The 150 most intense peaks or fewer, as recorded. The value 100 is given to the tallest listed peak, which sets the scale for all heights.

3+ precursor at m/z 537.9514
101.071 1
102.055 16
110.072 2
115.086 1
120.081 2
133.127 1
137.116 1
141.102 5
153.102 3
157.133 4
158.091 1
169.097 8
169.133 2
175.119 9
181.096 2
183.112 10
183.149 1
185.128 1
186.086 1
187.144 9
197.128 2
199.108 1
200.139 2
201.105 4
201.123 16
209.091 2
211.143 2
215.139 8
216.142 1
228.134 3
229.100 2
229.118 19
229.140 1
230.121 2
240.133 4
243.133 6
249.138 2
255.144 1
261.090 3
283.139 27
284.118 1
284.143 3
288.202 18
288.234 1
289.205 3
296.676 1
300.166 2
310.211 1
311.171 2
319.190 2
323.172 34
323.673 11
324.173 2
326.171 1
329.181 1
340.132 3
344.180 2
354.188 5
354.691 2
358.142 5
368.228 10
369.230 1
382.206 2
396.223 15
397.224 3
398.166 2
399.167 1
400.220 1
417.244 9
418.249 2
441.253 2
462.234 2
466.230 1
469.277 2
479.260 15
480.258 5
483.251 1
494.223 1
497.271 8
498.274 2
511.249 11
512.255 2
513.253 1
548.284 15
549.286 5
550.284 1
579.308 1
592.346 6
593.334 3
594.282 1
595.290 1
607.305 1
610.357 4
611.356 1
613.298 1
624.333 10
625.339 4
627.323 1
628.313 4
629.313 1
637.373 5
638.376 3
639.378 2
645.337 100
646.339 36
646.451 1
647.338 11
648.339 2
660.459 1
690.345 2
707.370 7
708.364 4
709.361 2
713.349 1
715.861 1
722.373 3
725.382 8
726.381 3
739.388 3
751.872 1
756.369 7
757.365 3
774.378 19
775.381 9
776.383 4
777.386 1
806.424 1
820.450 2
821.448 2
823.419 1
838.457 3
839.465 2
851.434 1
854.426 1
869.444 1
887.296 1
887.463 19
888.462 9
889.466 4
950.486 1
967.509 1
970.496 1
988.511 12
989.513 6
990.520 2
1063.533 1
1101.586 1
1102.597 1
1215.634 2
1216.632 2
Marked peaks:
- 102.055: E immonium
- 141.102: int. PA-28
- 158.091: y1-17
- 169.097: int. PA
- 175.119: y1
- 186.086: int. AN
- 187.144: int. IT-28
- 197.128: int. IT-18
- 200.139: int. NI-28
- 201.105: int. PM-28
- 201.123: a2
- 215.139: int. IT
- 216.142: int. IT iso1
- 228.134: int. NI
- 229.100: int. PM
- 229.118: b2
- 229.140: int. NI iso1
- 230.121: b2 iso1
- 243.133: int. LE
- 261.090: int. ME
- 283.139: int. PAN
- 284.143: int. PAN iso1
- 288.202: y2
- 289.205: y2 iso1
- 311.171: int. NIT-18
- 323.172: y5^2
- 323.673: y5^2 iso1
- 324.173: y5^2 iso2
- 326.171: b3
- 329.181: int. NIT
- 340.132: int. EPM-18
- 344.180: int. TLE
- 358.142: int. EPM
- 396.223: int. PANI
- 397.224: int. PANI iso1
- 398.166: int. DPAN
- 399.167: int. DPAN iso1
- 400.220: y3-17
- 417.244: y3
- 418.249: y3 iso1
- 483.251: a5
- 494.223: b5-17
- 497.271: int. PANIT
- 498.274: int. PANIT iso1
- 511.249: b5
- 512.255: b5 iso1
- 548.284: y4
- 549.286: y4 iso1
- 607.305: b6-17
- 610.357: int. PANITL
- 611.356: int. PANITL iso1
- 624.333: b6
- 625.339: b6 iso1
- 627.323: y5-18
- 628.313: y5-17
- 629.313: y5-17 iso1
- 645.337: y5
- 646.339: y5 iso1
- 647.338: y5 iso2
- 648.339: y5 iso3
- 707.370: b7-18
- 725.382: b7
- 726.381: b7 iso1
- 756.369: y6-18
- 774.378: y6
- 775.381: y6 iso1
- 776.383: y6 iso2
- 777.386: y6 iso3
- 806.424: p^2
- 820.450: b8-18
- 838.457: b8
- 839.465: b8 iso1
- 869.444: y7-18
- 887.463: y7
- 888.462: y7 iso1
- 889.466: y7 iso2
- 950.486: b9-17
- 967.509: b9
- 970.496: y8-18
- 988.511: y8
- 989.513: y8 iso1
- 990.520: y8 iso2
- 1101.586: y9
- 1102.597: y9 iso1
- 1215.634: y10
- 1216.632: y10 iso1
Best match: LDPANITLEPMEIR, almost certain, 99%
Elemental formula: C70H118N18O23S; Precursor error: -0.9 ppm; Bonds covered: 12 of 13; Source protein: Lysosomal alpha-mannosidase (MAN2B1, O00754); Organism: Homo sapiens; Residues whose order the peaks leave open: L1-D2

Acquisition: The sample analysed here came from Homo sapiens. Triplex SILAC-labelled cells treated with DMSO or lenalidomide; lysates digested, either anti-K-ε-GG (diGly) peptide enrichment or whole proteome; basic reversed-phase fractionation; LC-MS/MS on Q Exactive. Fragmentation was done with HCD.